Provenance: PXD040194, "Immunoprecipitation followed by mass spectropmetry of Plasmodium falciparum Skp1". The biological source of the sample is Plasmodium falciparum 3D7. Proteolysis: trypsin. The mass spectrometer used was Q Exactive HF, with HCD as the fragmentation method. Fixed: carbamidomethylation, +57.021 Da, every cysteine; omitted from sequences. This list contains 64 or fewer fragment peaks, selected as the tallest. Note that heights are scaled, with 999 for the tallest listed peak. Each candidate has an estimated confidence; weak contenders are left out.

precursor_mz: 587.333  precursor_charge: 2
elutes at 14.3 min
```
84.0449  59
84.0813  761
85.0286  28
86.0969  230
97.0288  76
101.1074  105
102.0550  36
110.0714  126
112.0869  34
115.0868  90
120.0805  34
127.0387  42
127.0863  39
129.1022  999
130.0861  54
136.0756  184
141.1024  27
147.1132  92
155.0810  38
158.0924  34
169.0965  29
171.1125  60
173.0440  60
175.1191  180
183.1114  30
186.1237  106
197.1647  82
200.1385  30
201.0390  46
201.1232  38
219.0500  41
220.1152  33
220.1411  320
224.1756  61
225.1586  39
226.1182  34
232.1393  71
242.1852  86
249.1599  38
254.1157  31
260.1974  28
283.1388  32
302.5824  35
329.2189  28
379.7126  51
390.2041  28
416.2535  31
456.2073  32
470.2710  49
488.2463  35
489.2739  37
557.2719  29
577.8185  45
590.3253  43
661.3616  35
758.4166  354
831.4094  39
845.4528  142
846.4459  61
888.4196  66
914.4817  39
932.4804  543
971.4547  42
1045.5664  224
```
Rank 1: KLSSPATLNSR - 0.99
PTMs: none
Elemental formula: C49H88N16O17
Share of listed intensity explained: 47%
Bond coverage: 8 of 10
Protein: Trypsin (P00761)
Protein positions: 97-107
Cleavage: one end was not made by the enzyme
Residues the ladder does not order: L8-S10
Annotation:
175.1191,y1
489.2739,y4
590.3253,y5
661.3616,y6
758.4166,y7
379.7126,y7++
845.4528,y8
932.4804,y9
1045.5664,y10
242.1852,b2
329.2189,b3
416.2535,b4
158.0924,y1-NH3
914.4817,y9-H2O
224.1756,b2-H2O
225.1586,b2-NH3
101.1074,a1
84.0813,immonium K-NH3
86.0969,immonium L/I
112.0869,immonium R-NH3